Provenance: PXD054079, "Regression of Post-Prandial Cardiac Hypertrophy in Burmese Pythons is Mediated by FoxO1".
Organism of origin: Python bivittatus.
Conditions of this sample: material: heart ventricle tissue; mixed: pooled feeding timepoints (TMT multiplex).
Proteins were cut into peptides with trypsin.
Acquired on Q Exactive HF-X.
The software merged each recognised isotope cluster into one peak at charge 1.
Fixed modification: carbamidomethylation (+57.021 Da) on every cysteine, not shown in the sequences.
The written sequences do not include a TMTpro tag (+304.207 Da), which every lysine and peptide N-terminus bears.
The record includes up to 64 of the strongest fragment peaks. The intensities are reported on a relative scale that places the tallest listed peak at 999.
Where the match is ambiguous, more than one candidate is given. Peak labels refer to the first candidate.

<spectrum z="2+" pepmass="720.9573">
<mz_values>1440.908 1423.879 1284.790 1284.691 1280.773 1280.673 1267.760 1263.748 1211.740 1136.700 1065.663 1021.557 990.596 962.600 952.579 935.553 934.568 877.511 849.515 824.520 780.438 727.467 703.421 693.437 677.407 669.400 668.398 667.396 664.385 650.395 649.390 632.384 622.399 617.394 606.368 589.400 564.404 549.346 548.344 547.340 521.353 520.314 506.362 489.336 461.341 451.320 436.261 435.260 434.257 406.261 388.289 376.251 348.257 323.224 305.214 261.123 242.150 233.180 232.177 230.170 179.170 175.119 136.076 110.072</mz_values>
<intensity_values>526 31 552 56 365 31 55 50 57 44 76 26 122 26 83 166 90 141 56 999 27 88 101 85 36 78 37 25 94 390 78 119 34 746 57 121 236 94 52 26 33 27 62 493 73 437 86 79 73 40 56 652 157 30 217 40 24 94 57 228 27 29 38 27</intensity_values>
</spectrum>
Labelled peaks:
- y1+ +K, 451.320
- y2+ +L, 564.404
- y3+ +Y, 727.467
- y4+ +P, 824.520
- y5+ +Q, 952.579
- y6+ +I, 1065.663
- b1+ +A, 376.251
- b2+ +I, 489.336
- b3+ +Q, 617.394
- b5+ +PY, 877.511
- b6+ +L, 990.596
- y5-NH3+, 935.553
- a1+, 348.257
- a2+, 461.341
- a3+, 589.400
- a5+, 849.515
- a6+, 962.600
- prec+, 1440.908
- internal-IQ, 242.150
- internal-PY, 261.123
- imm Y, 136.076
- tag ion, 305.214
Call: AIQPYLK, probability 60%; else ALQPYIK, probability 35%
The I/L forms fit the peaks equally well.
Neutral mass: 1439.900 Da